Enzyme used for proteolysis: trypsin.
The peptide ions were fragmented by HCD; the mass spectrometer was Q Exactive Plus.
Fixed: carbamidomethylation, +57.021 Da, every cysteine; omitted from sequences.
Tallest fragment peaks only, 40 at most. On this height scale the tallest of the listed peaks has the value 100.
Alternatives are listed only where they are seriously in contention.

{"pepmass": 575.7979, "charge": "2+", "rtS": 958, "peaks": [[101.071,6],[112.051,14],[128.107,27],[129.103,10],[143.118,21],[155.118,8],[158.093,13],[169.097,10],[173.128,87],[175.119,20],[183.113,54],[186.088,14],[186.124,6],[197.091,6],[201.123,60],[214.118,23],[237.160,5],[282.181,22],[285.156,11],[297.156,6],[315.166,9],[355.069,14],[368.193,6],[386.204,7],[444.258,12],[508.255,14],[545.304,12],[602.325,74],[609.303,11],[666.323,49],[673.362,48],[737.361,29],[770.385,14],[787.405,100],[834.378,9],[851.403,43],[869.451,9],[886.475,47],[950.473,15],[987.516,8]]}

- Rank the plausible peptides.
  VTVNAGTSVM[+15.9949]R - 99%

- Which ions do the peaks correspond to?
  158.093 [y(1)-NH3], 173.128 [a(2)], 175.119 [y(1)], 183.113 [b(2)-H2O], 186.088 [int. NA], 186.124 [int. VN-CO], 201.123 [b(2)], 214.118 [int. VN], 282.181 [b(3)-H2O], 285.156 [int. VNA], 297.156 [int. TVN-H2O], 315.166 [int. TVN], 386.204 [int. TVNA], 444.258 [y(4)-CH4SO], 508.255 [y(4)], 545.304 [y(5)-CH4SO], 602.325 [y(6)-CH4SO], 609.303 [y(5)], 666.323 [y(6)], 673.362 [y(7)-CH4SO], 737.361 [y(7)], 787.405 [y(8)-CH4SO], 834.378 [y(8)-NH3], 851.403 [y(8)], 886.475 [y(9)-CH4SO], 950.473 [y(9)], 987.516 [y(10)-CH4SO]

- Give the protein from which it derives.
  Formate dehydrogenase (A1356_08805, A0AA91I621, Methylomonas koyamae), residues 29 to 39 (shared; other genes: 2).